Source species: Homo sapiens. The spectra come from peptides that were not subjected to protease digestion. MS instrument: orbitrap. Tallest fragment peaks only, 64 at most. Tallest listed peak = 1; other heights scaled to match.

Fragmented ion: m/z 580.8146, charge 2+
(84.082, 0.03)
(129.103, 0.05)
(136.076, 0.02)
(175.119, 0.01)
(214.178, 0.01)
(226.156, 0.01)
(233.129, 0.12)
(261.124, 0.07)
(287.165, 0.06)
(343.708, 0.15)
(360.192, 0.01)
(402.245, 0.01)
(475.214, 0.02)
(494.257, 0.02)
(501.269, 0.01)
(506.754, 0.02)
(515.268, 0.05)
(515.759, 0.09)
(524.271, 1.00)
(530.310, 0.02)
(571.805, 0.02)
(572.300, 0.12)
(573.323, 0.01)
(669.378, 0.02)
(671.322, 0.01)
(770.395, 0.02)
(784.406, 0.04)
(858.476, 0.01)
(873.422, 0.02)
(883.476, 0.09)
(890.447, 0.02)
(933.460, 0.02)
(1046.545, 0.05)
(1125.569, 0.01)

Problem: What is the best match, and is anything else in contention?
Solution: PYVDRQNRI - near certain

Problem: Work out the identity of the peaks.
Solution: 343.708 y5²⁺; 572.300 parent-NH3²⁺; 233.129 a2; 883.476 y7-NH3; 261.124 b2; 1046.545 y8-NH3; 515.268 b8²⁺; 784.406 y6-NH3; 669.378 y5-NH3; 571.805 parent-H2O²⁺; 530.310 y4; 475.214 b4; 136.076 Y immonium; 873.422 b7; 506.754 b8-NH3²⁺; 360.192 b3; 402.245 y3

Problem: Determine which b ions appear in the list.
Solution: b2, b3, b4, b7 and b8.